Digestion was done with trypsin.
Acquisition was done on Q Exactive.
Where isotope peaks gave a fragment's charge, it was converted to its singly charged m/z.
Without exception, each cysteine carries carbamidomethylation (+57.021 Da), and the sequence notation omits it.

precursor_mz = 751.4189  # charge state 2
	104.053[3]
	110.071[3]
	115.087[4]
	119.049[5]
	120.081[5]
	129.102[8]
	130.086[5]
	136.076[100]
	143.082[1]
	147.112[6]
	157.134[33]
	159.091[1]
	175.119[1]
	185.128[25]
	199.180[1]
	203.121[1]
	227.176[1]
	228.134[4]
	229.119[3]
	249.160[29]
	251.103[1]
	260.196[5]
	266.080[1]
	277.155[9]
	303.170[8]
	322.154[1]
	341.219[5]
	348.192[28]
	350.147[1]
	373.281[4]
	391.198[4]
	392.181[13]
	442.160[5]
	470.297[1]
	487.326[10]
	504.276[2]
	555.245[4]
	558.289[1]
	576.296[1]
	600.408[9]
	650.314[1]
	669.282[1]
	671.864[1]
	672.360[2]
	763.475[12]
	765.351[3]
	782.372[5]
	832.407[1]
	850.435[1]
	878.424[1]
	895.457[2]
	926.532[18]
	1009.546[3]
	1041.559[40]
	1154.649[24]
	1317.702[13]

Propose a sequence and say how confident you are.
ALYLDYYLNLLK
Confidence in the match: near certain, 99%
Alternative assignments: -

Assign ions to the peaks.
129.102 y1-H2O | 130.086 y1-NH3 | 136.076 imm. Y | 147.112 y1 | 157.134 a2 | 185.128 b2 | 199.180 int(LL-CO) | 227.176 int(LL) | 228.134 int(LN) | 229.119 int(LD) | 249.160 int(LY-CO) | 260.196 y2 | 277.155 int(LY) | 341.219 int(LNL) | 348.192 b3 | 373.281 y3 | 391.198 int(YLN) | 392.181 int(YLD) | 442.160 int(DYY) | 470.297 y4-NH3 | 487.326 y4 | 555.245 int(YLDY) | 558.289 b5-H2O | 576.296 b5 | 600.408 y5 | 763.475 y6 | 926.532 y7 | 1041.559 y8 | 1154.649 y9 | 1317.702 y10

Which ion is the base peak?
The signal at m/z 136.076 corresponds to imm. Y, namely the immonium ion of tyrosine.

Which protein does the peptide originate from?
FZ domain-containing protein (NEMVEDRAFT_v1g243916, A7SA89), residues 345 to 356.